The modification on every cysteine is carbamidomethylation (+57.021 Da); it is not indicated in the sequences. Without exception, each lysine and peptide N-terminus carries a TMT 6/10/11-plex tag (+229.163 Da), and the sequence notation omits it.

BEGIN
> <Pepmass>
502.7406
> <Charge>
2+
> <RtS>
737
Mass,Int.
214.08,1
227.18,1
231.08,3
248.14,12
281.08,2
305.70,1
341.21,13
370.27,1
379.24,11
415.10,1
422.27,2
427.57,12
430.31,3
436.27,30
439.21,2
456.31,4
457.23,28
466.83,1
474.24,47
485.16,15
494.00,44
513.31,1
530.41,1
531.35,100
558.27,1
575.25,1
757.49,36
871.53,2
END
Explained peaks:
- 248.14: y2 +ND
- 474.24: y4 +PE
- 430.31: b2 +EA
- 531.35: b3 +T
- 757.49: b5 +PE
- 871.53: b6 +N
- 231.08: y2-NH3
- 456.31: y4-H2O
- 457.23: y4-NH3
- 513.31: b3-H2O
- 494.00: precursor-H2O++
Shortlist:
* EATPEND	98%
Modifications: only the fixed ones | Calculated monoisotopic mass: 1003.4661 Da | Matched intensity: 74% | Bonds covered: 4 of 6 | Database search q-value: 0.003 | Neutral mass: 1003.467 Da | Cleavage: one end was not made by the enzyme | Stretches of unproven order: E1-A2, P4-E5

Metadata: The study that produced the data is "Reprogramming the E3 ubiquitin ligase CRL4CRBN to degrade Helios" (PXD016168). The sample was prepared from Homo sapiens. The sample: run type: fraction series; strain: Jurkat; material: cells; health: T-cell acute lymphoblastic leukemia cell line; time: 4 hours; tmt channels: vehicle (DMSO) x3, ALV1 1 µM, ALV2 1 µM; fraction: 12. Proteolysis was carried out with trypsin. Mass spectrometer Orbitrap Fusion Lumos, fragmentation CID. Low-resolution MS/MS; allow 0.5 m/z on fragment masses.